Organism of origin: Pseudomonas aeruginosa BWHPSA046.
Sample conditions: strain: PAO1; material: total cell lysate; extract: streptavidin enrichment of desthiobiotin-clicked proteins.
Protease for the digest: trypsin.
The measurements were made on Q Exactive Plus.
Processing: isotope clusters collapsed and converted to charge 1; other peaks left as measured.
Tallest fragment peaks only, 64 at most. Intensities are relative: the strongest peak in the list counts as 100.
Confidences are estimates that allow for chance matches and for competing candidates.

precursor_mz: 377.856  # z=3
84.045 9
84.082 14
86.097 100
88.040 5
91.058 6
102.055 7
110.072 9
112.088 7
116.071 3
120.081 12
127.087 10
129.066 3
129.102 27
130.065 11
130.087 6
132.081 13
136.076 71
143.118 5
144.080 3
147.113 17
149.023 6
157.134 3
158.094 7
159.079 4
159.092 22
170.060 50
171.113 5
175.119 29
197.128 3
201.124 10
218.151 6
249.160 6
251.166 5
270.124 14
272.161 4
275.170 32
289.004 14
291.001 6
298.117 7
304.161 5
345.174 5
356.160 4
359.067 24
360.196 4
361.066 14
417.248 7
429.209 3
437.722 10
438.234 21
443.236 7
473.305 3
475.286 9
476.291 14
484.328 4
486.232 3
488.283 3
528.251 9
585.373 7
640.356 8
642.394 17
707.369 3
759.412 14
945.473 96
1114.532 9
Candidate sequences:
1. WADRDAIER - 0.99
Modified residues: none
Chemical formula: C48H74N16O16
Share of listed intensity explained: 37%
Bond coverage: 7 of 8
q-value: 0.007
Residues whose order the peaks leave open: R4-D5
Peak labels:
84.045 9 "imm(E-H2O)"
84.082 14 "?"
86.097 100 "imm(L/I)"
88.040 5 "imm(D)"
91.058 6 "?"
102.055 7 "imm(E)"
110.072 9 "?"
112.088 7 "imm(R-NH3)"
116.071 3 "?"
120.081 12 "?"
127.087 10 "?"
129.066 3 "?"
129.102 27 "?"
130.065 11 "?"
130.087 6 "?"
132.081 13 "?"
136.076 71 "?"
143.118 5 "?"
144.080 3 "?"
147.113 17 "?"
149.023 6 "?"
157.134 3 "?"
158.094 7 "y1-NH3"
159.079 4 "?"
159.092 22 "imm(W)"
170.060 50 "?"
171.113 5 "?"
175.119 29 "y1"
197.128 3 "?"
201.124 10 "?"
218.151 6 "?"
249.160 6 "?"
251.166 5 "?"
270.124 14 "?"
272.161 4 "?"
275.170 32 "?"
289.004 14 "?"
291.001 6 "?"
298.117 7 "?"
304.161 5 "y2"
345.174 5 "?"
356.160 4 "?"
359.067 24 "?"
360.196 4 "?"
361.066 14 "?"
417.248 7 "y3"
429.209 3 "y7-NH3 2+"
437.722 10 "y7 2+"
438.234 21 "?"
443.236 7 "?"
473.305 3 "?"
475.286 9 "?"
476.291 14 "?"
484.328 4 "?"
486.232 3 "?"
488.283 3 "y4"
528.251 9 "?"
585.373 7 "?"
640.356 8 "?"
642.394 17 "?"
707.369 3 "?"
759.412 14 "y6"
945.473 96 "y8"
1114.532 9 "?"